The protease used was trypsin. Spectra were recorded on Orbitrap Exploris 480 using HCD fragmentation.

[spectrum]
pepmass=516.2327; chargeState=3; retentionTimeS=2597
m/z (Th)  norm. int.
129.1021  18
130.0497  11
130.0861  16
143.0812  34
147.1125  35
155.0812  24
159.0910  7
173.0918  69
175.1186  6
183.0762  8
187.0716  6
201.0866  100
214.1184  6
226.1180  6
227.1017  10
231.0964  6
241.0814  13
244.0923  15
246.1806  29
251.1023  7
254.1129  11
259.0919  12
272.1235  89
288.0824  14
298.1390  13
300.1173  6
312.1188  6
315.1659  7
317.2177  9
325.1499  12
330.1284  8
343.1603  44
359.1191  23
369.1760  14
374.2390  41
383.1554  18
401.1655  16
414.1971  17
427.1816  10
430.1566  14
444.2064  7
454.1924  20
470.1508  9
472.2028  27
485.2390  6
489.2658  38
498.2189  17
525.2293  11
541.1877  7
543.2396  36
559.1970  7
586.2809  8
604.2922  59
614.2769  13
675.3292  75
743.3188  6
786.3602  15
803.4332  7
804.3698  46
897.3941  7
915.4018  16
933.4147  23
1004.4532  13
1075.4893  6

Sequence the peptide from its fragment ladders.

The precursor's neutral mass is 1545.676 Da, given m/z 516.2327 and charge 3+.

y series, read from the C-terminus, starting from water plus a proton (19.018):
y1 147.1125: +128.0947 = K
y2 246.1806: +99.0681 = V
y3 317.2177: +71.0371 = A
y4 374.2390: +57.0213 = G
y5 489.2658: +115.0268 = possibly D
y6 604.2922: +115.0264 = D
y7 675.3292: +71.0370 = A
y8 804.3698: +129.0406 = E
y9 933.4147: +129.0449 = E
y10 1004.4532: +71.0385 = A
y11 1075.4893: +71.0361 = A
Delta mass, final y ion to intact peptide (MH+): 471.19 = residues not identified by this step

b-ion series, N-terminus onward, starting at 1.007 (a proton):
b2 201.0866: +200.0793 = a mass that would fit A + E
b3 272.1235: +71.0369 = A
b4 343.1603: +71.0368 = A
b5 472.2028: +129.0425 = E
b6 543.2396: +71.0368 = A
b7 614.2769: +71.0373 = A
b8 743.3188: +129.0419 = E

So far the sequence reads [200.0793]AAEAAEEAD[115.0268]GAVK, with masses in place of the unread parts.

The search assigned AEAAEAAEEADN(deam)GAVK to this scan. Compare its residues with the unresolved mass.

200.0793 = AE (calculated 200.080)
115.0268 = N(deam) (calculated 115.027)
Whole peptide: calculated 1545.679 Da, measured 1545.676.

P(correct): 99%
Ions assigned: y1 +K = 147.1125; y2 +V = 246.1806; y3 +A = 317.2177; y4 +G = 374.2390; y5 +N(deam) = 489.2658; y6 +D = 604.2922; y7 +A = 675.3292; y8 +E = 804.3698; y9 +E = 933.4147; y10 +A = 1004.4532; y11 +A = 1075.4893; b2 +AE = 201.0866; b3 +A = 272.1235; b4 +A = 343.1603; b5 +E = 472.2028; b6 +A = 543.2396; b7 +A = 614.2769; b8 +E = 743.3188; y1-H2O = 129.1021; y1-NH3 = 130.0861; y6-H2O = 586.2809; y8-H2O = 786.3602; y9-H2O = 915.4018; b2-H2O = 183.0762; b3-H2O = 254.1129; b4-H2O = 325.1499; b5-H2O = 454.1924; b6-H2O = 525.2293; a2 = 173.0918; a4 = 315.1659; a5 = 444.2064; int AA = 143.0812; int AD = 187.0716; int EE-CO = 231.0964; int EE-H2O = 241.0814; int N(deam)GA = 244.0923; int EE = 259.0919; int DN(deam)G = 288.0824; int AEE-H2O = 312.1188; int AEE = 330.1284; int ADN(deam)G = 359.1191; int EAAE = 401.1655